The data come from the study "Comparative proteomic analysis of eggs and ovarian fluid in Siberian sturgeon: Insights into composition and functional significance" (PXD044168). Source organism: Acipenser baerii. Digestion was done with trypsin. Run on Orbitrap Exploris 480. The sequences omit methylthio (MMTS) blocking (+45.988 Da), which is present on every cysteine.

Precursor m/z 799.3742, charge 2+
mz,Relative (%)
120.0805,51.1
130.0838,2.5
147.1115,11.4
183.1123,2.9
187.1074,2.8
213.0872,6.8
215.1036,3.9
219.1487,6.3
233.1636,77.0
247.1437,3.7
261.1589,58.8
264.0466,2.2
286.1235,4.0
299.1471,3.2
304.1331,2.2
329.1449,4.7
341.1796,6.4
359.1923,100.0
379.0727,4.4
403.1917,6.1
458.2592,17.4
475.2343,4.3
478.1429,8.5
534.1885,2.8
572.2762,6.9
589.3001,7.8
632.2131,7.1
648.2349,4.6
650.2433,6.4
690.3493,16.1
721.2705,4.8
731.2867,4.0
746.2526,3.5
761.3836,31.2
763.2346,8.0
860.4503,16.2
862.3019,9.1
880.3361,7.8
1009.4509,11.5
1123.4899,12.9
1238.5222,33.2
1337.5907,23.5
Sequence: LFVDNCVATMVPDK, probability 99%
Modified residues: only the fixed ones
Elemental formula: C69H112N16O21S3
Calculated monoisotopic mass: 1596.7350 Da
Precursor mass error: -0.7 ppm
Neutral mass: 1596.734 Da
Order not shown by the fragments: L1-F2, P12-D13
Identified fragments: 120.0805 -> imm. F; 130.0838 -> y1-NH3; 147.1115 -> y1; 187.1074 -> internal VD-CO; 213.0872 -> internal PD; 215.1036 -> internal VD; 219.1487 -> internal FV-CO; 233.1636 -> a2; 247.1437 -> internal FV; 261.1589 -> b2; 264.0466 -> internal NC; 286.1235 -> internal ATM-H2O; 304.1331 -> internal ATM; 329.1449 -> internal VDN; 341.1796 -> y3-H2O; 359.1923 -> y3; 379.0727 -> internal DNC; 458.2592 -> y4; 478.1429 -> internal VDNC; 572.2762 -> b5-NH3; 589.3001 -> b5; 690.3493 -> y6; 721.2705 -> b6-NH3; 761.3836 -> y7; 860.4503 -> y8; 1009.4509 -> b9; 1123.4899 -> y10; 1238.5222 -> y11; 1337.5907 -> y12